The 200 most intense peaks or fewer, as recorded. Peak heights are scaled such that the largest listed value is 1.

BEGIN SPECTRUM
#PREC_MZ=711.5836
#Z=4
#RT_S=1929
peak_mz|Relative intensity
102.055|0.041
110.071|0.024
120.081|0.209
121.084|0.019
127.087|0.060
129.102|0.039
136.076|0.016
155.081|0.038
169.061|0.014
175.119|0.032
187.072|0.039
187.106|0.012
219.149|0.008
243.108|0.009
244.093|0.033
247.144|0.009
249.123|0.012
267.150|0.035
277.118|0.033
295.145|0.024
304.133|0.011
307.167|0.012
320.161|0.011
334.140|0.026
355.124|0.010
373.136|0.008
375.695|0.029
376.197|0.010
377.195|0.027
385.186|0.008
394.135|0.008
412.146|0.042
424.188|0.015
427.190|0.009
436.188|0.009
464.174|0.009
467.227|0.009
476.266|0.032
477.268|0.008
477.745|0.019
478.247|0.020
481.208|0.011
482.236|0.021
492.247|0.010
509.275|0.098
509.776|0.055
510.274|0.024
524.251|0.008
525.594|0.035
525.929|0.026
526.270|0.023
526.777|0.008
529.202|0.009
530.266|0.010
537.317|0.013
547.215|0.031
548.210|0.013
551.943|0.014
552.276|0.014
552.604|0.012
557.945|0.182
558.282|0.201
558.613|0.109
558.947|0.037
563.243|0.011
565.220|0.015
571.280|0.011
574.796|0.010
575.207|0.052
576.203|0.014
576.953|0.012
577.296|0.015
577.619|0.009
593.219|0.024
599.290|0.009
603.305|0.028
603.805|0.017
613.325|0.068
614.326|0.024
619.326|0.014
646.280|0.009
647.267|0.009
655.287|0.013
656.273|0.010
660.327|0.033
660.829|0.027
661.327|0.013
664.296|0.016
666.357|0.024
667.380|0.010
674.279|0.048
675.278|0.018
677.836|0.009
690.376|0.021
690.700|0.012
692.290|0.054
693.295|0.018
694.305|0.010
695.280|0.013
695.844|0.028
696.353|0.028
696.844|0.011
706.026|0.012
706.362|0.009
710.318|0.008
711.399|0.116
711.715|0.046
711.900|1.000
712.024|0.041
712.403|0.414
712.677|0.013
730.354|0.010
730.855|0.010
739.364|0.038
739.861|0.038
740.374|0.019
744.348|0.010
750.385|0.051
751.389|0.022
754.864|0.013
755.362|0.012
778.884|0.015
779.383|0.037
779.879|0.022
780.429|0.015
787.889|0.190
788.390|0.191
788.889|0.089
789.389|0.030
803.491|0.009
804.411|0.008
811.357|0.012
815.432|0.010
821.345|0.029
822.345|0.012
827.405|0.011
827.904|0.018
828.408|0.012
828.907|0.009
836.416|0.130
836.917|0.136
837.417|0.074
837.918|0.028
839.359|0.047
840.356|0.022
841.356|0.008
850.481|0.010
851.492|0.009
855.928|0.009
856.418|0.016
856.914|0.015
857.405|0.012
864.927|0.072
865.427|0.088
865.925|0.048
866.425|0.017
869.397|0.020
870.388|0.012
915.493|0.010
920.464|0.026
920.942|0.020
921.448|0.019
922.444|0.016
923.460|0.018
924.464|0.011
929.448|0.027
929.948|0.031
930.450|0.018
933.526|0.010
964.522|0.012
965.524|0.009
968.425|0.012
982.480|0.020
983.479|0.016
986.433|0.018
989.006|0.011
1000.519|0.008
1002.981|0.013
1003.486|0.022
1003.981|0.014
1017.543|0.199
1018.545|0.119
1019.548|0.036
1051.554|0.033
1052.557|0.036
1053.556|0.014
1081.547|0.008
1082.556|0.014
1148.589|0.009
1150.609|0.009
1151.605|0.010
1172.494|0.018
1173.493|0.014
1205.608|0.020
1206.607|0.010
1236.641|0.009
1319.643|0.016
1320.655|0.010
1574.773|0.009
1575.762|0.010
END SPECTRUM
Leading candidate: EGGEGYVFFEGPPSANGMPGIHHVMAR [very high, 99%]
Precursor mass error: +3.4 ppm
Explained intensity: 62%
Bond coverage: 21 of 26
Observed mass: 2842.305 Da
Residues the ladder does not order: E1-G2, G5-Y6, P19-I21, M25-A26
Annotation: 120.08 imm F, 558.28 y16 3+ isotope, 1017.54 y9, 788.39 y15 2+ isotope, 787.89 y15 2+, 557.95 y16 3+, 836.92 y16 2+ isotope, 836.42 y16 2+, 1018.55 y9 isotope, 558.61 y16 3+ 2nd isotope, 509.28 y9 2+, 788.89 y15 2+ 2nd isotope, 865.43 y17 2+ isotope, 837.42 y16 2+ 2nd isotope, 864.93 y17 2+, 613.33 y5, 127.09 internal GP-CO, 509.78 y9 2+ isotope, 692.29 b7, 575.21 b6-H2O, 750.39 y6, 674.28 b7-H2O, 865.93 y17 2+ 2nd isotope, 839.36 b8, 412.15 b5-H2O, 102.06 a1, 187.07 b2, 155.08 internal GP, 739.36 y14 2+, 739.86 y14 2+ isotope, 558.95 y16 3+ 3rd isotope, 779.38 y15-NH3 2+, 1019.55 y9 2nd isotope, 525.59 y15 3+, 267.15 internal FF-CO, 244.09 b3, 277.12 internal FE, 660.33 y12 2+, 175.12 y1, 476.27 y4, 929.95 y18 2+ isotope, 789.39 y15 2+ 3rd isotope, 375.70 y6 2+, 821.35 b8-H2O, 695.84 y13 2+, 603.31 y11 2+, 837.92 y16 2+ 3rd isotope, 660.83 y12 2+ isotope, 377.20 y3, 929.45 y18 2+, 334.14 internal FEG, 525.93 y15 3+ isotope, 593.22 b6, 110.07 imm H, 510.27 y9 2+ 2nd isotope, 614.33 y5 isotope, 295.15 internal FF, 751.39 y6 isotope, 779.88 y15-NH3 2+ isotope, 1003.49 y19 2+ isotope, 840.36 b8 isotope, 920.94 y18-NH3 2+, 1205.61 y11, 921.45 y18-NH3 2+ isotope, 121.08 imm F isotope, 675.28 b7-H2O isotope, 693.30 b7 isotope, 930.45 y18 2+ 2nd isotope, 986.43 b9, 1172.49 b11, 827.90 y16-NH3 2+, 603.81 y11 2+ isotope, 866.43 y17 2+ 3rd isotope, 856.42 y17-NH3 2+, 1319.64 y12, 136.08 imm Y, 664.30 a7, 778.88 y15-H2O 2+, 424.19 internal FFE, 856.91 y17-NH3 2+ isotope, 1003.98 y19 2+ 2nd isotope, 1173.49 b11 isotope, 169.06 b2-H2O, 1002.98 y19 2+, 661.33 y12 2+ 2nd isotope, 828.41 y16-NH3 2+ isotope, 822.35 b8-H2O isotope, 307.17 y5 2+, 249.12 internal FE-CO, 968.43 b9-H2O, 576.95 y17 3+, 481.21 internal FFEG, 827.41 y16-H2O 2+, 320.16 internal GYV, 1320.66 y12 isotope, 574.80 y10 2+, 355.12 b4-H2O, 730.35 y14-H2O 2+, 730.86 y14-H2O 2+ isotope, 694.31 b7 2nd isotope, 376.20 y6 2+ isotope, 1206.61 y11 isotope, 247.14 internal VF, 467.23 internal GYVF, 1148.59 y10, 828.91 y16-NH3 2+ 2nd isotope, 855.93 y17-H2O 2+, 1574.77 y15, 243.11 internal ANG, 1000.52 y9-NH3, 219.15 internal VF-CO, 477.27 y4 isotope, 524.25 internal PPSANG, 841.36 b8 2nd isotope, 373.14 b4
Further peaks fit a co-eluting peptide: GVM(+15.99)LSHNNLVSNALESFKR [z=3] - 304.13 b3, 537.32 y4, 666.36 y5, 850.48 y7, 869.40 b8, 964.52 y8, 982.48 b9, 1051.55 y9, 1081.55 b10

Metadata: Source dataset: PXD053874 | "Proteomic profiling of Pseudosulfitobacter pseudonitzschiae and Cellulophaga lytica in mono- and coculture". The study's record names Cellulophaga lytica and Pseudosulfitobacter pseudonitzschiae. enzyme=trypsin. MS2 spectra: HCD, acquired on Orbitrap Exploris 480.